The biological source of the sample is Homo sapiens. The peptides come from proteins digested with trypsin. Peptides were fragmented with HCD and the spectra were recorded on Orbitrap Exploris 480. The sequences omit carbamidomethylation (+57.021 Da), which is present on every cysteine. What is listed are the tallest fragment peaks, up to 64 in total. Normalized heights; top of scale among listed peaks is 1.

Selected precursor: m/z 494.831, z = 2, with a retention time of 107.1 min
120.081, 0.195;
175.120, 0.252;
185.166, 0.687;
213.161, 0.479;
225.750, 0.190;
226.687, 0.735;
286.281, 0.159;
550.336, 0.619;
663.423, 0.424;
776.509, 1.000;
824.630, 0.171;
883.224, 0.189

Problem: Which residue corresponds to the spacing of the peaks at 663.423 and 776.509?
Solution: The observed gap, 113.086, agrees with the residue mass of leucine or isoleucine (L/I), 113.084.

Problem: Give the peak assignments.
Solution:
- 175.12: y1 +R
- 550.34: y4 +VLY
- 663.42: y5 +L
- 776.51: y6 +L
- 213.16: b2 +VI
- 185.17: a2

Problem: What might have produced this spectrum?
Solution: VILLVLYR (0.99)